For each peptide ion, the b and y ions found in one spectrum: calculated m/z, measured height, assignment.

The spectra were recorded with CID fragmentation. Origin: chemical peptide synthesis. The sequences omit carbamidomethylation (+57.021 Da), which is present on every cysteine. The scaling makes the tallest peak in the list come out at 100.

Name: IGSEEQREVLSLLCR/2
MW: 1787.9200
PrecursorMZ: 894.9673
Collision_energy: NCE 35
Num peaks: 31
335.150 6 y2
387.187 3 b4
430.755 9 y7 2+
448.234 10 y3
514.754 5 b9 2+
516.230 2 b5
561.318 11 y4
571.296 1 b10 2+
573.327 5 y9 2+
614.812 3 b11 2+
637.356 100 y10 2+
644.289 2 b6
648.350 41 y5
671.354 3 b12 2+
701.877 67 y11 2+
727.896 3 b13 2+
761.434 38 y6
766.398 8 y12 2+
800.390 22 b7
809.914 10 y13 2+
838.425 13 y14 2+
860.502 39 y7
929.432 18 b8
989.545 45 y8
1028.501 15 b9
1141.585 30 b10
1145.646 2 y9
1228.617 14 b11
1341.701 24 b12
1454.785 24 b13
1614.816 13 b14

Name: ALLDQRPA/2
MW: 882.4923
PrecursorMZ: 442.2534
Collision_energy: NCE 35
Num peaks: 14
185.128 43 b2
187.108 14 y2
298.213 20 b3
343.209 19 y3
349.203 2 b6 2+
350.193 97 y6 2+
397.730 5 b7 2+
406.735 12 y7 2+
413.239 20 b4
471.267 30 y4
541.298 10 b5
586.294 66 y5
697.399 18 b6
699.378 100 y6

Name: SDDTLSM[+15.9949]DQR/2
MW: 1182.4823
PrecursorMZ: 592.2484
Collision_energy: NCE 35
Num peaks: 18
175.119 4 y1
203.066 3 b2
303.178 20 y2
318.093 8 b3
418.204 14 y3
419.141 14 b4
491.219 22 y8 2+
532.225 50 b5
548.732 18 y9 2+
565.240 24 y4
619.257 5 b6
652.272 100 y5
765.356 29 y6
766.292 18 b7
866.404 8 y7
881.319 22 b8
981.431 5 y8
1009.378 8 b9

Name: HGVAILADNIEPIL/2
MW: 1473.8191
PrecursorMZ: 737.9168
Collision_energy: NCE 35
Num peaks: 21
245.186 2 y2
342.239 36 y3
365.193 1 b4
471.281 7 y4
478.277 6 b5
502.780 3 b10 2+
567.301 4 b11 2+
584.365 1 y5
591.361 6 b6
615.828 27 b12 2+
662.398 7 b7
672.370 26 b13 2+
698.408 2 y6
777.425 4 b8
813.435 4 y7
884.472 4 y8
891.468 3 b9
997.556 6 y9
1004.552 19 b10
1110.641 1 y10
1133.595 100 b11

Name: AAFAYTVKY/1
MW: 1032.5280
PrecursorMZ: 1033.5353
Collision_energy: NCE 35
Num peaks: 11
310.176 14 y2
361.187 52 b4
409.245 19 y3
510.292 57 y4
524.250 52 b5
625.298 90 b6
673.356 48 y5
724.366 100 b7
744.393 33 y6
852.461 29 b8
891.461 38 y7

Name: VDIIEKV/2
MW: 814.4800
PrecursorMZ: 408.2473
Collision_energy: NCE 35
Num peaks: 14
118.086 2 y1
215.103 47 b2
246.181 6 y2
301.200 14 y5 2+
328.187 26 b3
349.708 10 b6 2+
358.713 2 y6 2+
375.224 29 y3
441.271 9 b4
488.308 67 y4
570.313 12 b5
601.392 100 y5
698.408 21 b6
716.419 18 y6

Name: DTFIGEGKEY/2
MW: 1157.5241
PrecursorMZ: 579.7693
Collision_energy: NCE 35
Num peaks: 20
182.081 17 y1
217.082 4 b2
311.124 6 y2
364.150 32 b3
398.198 2 y7 2+
439.219 4 y3
471.732 20 y8 2+
477.234 43 b4
489.232 32 b9 2+
496.240 24 y4
522.256 2 y9 2+
534.256 8 b5
625.283 10 y5
663.298 16 b6
682.304 100 y6
720.320 4 b7
795.388 28 y7
848.415 20 b8
942.457 14 y8
977.457 59 b9

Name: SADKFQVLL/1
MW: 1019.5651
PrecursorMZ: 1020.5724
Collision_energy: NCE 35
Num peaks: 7
402.198 3 b4
549.267 11 b5
677.325 13 b6
747.476 4 y6
776.394 78 b7
862.503 3 y7
889.478 100 b8

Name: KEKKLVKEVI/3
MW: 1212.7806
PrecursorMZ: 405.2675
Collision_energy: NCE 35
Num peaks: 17
132.102 16 y1
231.170 2 y2
258.145 15 b2
314.213 7 b5 2+
350.734 5 y6 2+
363.747 5 b6 2+
386.240 7 b3
414.781 5 y7 2+
427.795 4 b7 2+
478.829 15 y8 2+
488.308 9 y4
492.316 7 b8 2+
514.335 5 b4
541.850 100 b9 2+
543.350 27 y9 2+
587.376 11 y5
700.460 7 y6

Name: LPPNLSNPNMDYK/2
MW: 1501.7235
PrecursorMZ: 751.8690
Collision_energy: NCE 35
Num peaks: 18
310.176 10 y2
422.240 3 b4
425.203 2 y3
535.324 6 b5
622.356 3 b6
646.801 30 y11 2+
670.286 1 y5
695.327 100 y12 2+
736.399 6 b7
767.339 12 y6
881.382 6 y7
968.414 15 y8
1078.535 2 b10
1081.498 6 y9
1193.562 14 b11
1195.541 2 y10
1292.594 37 y11
1356.625 2 b12